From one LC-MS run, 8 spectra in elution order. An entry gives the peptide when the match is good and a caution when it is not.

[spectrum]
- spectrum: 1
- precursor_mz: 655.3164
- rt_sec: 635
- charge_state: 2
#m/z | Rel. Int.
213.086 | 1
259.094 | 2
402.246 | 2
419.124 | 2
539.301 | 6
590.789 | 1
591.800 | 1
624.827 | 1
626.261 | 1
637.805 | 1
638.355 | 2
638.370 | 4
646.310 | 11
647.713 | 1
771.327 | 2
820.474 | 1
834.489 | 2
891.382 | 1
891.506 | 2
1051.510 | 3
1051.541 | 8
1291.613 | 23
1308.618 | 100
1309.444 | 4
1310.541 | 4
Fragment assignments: y3 +INR (402.246), y4 +H (539.301), y5 +V (638.370), y7 +PV (834.489), y8 +G (891.506), y9 +C[Carbamidomethyl] (1051.541), y10^2 +E (590.789), b2 +EE (259.094), b3 +C[Carbamidomethyl] (419.124), b7 (771.327), p-18^2 (646.310)
ID: EEC[Carbamidomethyl]GPVVHINR
Estimated confidence: 0.99
Other candidates: none close
Monoisotopic mass: 1308.6245 Da
Observed mass: 1308.618 Da

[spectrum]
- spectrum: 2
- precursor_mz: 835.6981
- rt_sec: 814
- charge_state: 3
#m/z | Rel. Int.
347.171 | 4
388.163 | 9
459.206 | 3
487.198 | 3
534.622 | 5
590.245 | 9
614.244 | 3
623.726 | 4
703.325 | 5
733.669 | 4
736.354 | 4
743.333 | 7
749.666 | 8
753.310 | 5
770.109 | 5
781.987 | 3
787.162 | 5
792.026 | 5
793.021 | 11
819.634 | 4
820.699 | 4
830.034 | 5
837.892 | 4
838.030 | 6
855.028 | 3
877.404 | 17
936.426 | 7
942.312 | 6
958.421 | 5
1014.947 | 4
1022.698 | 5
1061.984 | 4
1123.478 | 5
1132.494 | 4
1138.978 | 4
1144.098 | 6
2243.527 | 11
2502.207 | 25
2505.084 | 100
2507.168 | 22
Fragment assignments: y17^2 (958.421), y20^2 +QAM (1123.478), b3 +MQQ (388.163), b4 +A (459.206), b5 +M (590.245), b6 +Y (753.310), y12-18^2 (703.325), y18-18^2 (1014.947), p-17^3 (830.034), p (2505.084)
ID: MQQAMYSGNAPADM[Oxidation]DKFVEEAR
Estimated confidence: 0.60
Other candidates: none close
Observed mass: 2504.072 Da

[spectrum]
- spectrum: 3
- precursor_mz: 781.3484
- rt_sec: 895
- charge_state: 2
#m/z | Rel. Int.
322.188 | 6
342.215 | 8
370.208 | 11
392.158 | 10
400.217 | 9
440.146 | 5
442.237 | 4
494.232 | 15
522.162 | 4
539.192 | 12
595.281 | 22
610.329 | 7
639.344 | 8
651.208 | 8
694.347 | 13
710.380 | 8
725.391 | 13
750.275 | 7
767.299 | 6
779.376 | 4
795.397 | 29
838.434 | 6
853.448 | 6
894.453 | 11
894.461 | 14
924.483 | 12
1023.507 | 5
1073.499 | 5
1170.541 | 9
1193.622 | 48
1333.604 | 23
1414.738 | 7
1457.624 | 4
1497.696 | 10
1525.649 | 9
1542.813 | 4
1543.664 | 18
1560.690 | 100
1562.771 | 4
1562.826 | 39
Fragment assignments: y2 +FR (322.188), y4 +GD (494.232), y5 +T (595.281), y6 +V (694.347), y7 +T (795.397), y8 +V (894.461), y9 +E (1023.507), y10 +M[Oxidation] (1170.541), y11 +Y (1333.604), b3 +NNY (392.158), b4 +M[Oxidation] (539.192), b6 +EV (767.299), b4-17 (522.162), b5-17 (651.208), b6-17 (750.275), internal YM[Oxidation]E (440.146)
ID: NNYM[Oxidation]EVTVTGDFR
Estimated confidence: 0.99
Other candidates: none close
Monoisotopic mass: 1560.6879 Da
Observed mass: 1560.682 Da

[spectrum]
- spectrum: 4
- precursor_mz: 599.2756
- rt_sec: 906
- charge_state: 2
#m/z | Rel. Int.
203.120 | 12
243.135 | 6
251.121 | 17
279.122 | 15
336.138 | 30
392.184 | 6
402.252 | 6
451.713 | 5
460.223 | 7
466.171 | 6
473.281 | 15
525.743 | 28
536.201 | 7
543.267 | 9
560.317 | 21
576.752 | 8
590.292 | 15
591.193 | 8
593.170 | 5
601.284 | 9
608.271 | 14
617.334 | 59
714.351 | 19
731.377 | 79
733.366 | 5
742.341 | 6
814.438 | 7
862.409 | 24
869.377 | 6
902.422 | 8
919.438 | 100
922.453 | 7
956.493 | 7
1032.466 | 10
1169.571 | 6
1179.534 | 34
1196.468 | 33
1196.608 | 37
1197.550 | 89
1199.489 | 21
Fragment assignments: y4 (473.281), y5 +S (560.317), y6 +G (617.334), y7 +N (731.377), y8 +M (862.409), y9 +G (919.438), y9^2 (460.223), y10^2 +M (525.743), b3 +FMG (336.138), y7-17 (714.351), y9-17 (902.422), y9-17^2 (451.713), y10-18 (1032.466), a2 (251.121), p (1197.550)
ID: FMGMNGSANLR
Estimated confidence: 0.99
Other candidates: none close
Monoisotopic mass: 1196.5430 Da
Observed mass: 1196.537 Da

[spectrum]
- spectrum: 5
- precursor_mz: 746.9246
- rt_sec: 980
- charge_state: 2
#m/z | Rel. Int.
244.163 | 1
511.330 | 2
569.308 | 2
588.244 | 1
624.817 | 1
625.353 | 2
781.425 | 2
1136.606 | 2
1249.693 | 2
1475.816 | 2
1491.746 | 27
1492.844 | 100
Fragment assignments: y2 +PK (244.163), b4 (511.330), b10 (1136.606), b11 +I (1249.693), b11^2 (625.353), p (1492.844)
ID: LQLRPGDLENIPK
Estimated confidence: 0.90
Other candidates: none close
Monoisotopic mass: 1491.8409 Da
Observed mass: 1491.835 Da

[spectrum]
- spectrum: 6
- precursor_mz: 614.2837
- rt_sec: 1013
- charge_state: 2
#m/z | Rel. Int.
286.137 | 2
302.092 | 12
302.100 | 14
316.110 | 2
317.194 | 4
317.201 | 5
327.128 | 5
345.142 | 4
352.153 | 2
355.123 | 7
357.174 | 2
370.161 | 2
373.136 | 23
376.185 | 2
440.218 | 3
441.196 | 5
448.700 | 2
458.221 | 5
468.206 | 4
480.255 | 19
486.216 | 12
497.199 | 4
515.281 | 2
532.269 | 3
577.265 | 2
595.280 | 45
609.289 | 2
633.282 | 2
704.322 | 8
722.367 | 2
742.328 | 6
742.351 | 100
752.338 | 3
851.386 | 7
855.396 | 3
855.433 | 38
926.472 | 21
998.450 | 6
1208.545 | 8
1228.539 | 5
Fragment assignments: y3 +AAR (317.194), y4 +Y (480.255), y5 +D (595.280), y6 +F (742.351), y7 +L (855.433), y8 +A (926.472), b3 +GDE (302.100), b4 +A (373.136), b5 +L (486.216), b6 +F (633.282), y5-18 (577.265), b4-18 (355.123), b5-18 (468.206), a4 (345.142), a5 (458.221), internal FDYA (497.199)
ID: GDEALFDYAAR
Estimated confidence: 0.99
Other candidates: none close
Monoisotopic mass: 1226.5568 Da
Observed mass: 1226.553 Da
Apparently also in the isolation window: VEFFGDEVER, charge 2, m/z 613.79; its peaks: b3 (376.185), y4 (532.269), y6 (704.322), y7 (851.386), y8 (998.450)

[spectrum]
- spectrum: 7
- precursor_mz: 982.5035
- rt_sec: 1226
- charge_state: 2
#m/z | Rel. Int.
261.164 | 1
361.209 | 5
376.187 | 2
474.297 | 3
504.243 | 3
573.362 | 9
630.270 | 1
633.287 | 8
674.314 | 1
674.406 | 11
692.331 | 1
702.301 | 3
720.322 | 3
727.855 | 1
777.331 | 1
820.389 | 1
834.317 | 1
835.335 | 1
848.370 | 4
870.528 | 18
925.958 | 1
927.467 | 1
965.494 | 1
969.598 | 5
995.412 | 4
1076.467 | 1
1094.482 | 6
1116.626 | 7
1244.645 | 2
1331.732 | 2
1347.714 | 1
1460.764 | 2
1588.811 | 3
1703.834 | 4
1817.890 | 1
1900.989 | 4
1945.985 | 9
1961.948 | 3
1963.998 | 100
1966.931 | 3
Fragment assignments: y3 +DVK (361.209), y4 +I (474.297), y5 +V (573.362), y6 +T (674.406), y8 +PV (870.528), y9 +V (969.598), y10 +M[Oxidation] (1116.626), y13 +SGA (1331.732), y14 +E (1460.764), y15 +Q (1588.811), y16 +D (1703.834), y17^2 +F (925.958), b2 +LF (261.164), b3 +D (376.187), b4 +Q (504.243), b5 +E (633.287), b6 +S (720.322), b7 +G (777.331), b8 +A (848.370), b9 +M[Oxidation] (995.412), b10 +V (1094.482), b17 (1817.890), b6-18 (702.301), b10-18 (1076.467), p (1963.998)
ID: LFDQESGAM[Oxidation]VPVTVIDVK
Estimated confidence: 0.99
Other candidates: none close
Monoisotopic mass: 1962.9972 Da
Observed mass: 1962.992 Da

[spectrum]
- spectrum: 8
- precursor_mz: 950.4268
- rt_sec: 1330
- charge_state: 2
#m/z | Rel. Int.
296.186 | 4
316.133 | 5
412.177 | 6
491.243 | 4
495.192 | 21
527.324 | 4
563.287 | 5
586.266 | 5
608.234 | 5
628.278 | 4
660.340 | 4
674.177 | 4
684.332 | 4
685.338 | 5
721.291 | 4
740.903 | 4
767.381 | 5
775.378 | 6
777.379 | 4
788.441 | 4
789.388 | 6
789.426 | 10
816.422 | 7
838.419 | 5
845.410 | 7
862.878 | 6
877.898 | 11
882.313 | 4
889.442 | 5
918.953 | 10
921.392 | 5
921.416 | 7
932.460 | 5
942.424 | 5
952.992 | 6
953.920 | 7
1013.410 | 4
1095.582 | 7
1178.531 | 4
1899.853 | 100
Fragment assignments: y5 (660.340), y6 +D (775.378), b4 (495.192), b6 +PE (721.291), p (1899.853)
ID: M[Oxidation]M[Oxidation]ISPEQYIDGLEWR
Estimated confidence: 0.90
Other candidates: none close
Monoisotopic mass: 1898.8543 Da
Observed mass: 1898.839 Da

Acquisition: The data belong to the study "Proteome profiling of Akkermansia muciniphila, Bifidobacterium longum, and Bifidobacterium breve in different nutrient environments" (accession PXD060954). Species sampled: Akkermansia muciniphila ATCC BAA-835. The sample: strain: ATCC BAA-835; treatment: monoculture; medium: BHI base medium; material: cell pellet; time: 24 h. enzyme=trypsin. The mass spectrometer was timsTOF Pro.